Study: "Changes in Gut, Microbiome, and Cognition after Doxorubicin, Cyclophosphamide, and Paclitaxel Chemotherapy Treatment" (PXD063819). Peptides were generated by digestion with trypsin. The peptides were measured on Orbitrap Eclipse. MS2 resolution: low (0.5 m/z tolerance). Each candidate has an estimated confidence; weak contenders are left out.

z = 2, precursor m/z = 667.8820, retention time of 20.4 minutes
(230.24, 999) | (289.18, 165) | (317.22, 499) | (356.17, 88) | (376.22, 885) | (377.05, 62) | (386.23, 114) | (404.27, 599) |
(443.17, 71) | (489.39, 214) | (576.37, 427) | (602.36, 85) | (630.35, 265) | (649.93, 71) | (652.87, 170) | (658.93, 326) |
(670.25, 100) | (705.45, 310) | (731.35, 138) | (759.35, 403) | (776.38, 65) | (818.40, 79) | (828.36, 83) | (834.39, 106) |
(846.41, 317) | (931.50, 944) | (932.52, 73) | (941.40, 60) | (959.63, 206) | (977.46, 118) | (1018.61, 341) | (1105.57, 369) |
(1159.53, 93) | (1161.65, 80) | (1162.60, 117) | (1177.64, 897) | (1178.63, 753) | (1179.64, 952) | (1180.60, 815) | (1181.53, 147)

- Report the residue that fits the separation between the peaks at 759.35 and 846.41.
  The two peaks differ by 87.06; this matches serine (S), residue mass 87.03.

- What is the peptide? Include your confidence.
  [TMT6plex]-SSPEESLK[TMT6plex]
Reliability: 99%

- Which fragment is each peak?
  a1 289.18, b1 317.22, a2 or y1 376.22, b2-H2O 386.23, b2 404.27, y2 489.39, y3 576.37, a4 602.36, b4 630.35, precursor-H2O++ 658.93, y4 705.45, a5 731.35, b5 759.35, a6 818.40, b6-H2O 828.36, y5 834.39, b6 846.41, y6 931.50, y6 isotope 932.52, b7-H2O 941.40, b7 959.63, y7 1018.61

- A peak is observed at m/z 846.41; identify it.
  The m/z 846.41 peak is b6, meaning the first 6 residues (SSPEES), charge 1+.

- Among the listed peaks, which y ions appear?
  y2, y3, y4, y5, y6 and y7.

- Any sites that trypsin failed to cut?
  No, none.

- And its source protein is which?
  Harmonin (Ush1c, Q9ES64), residues 174 to 181.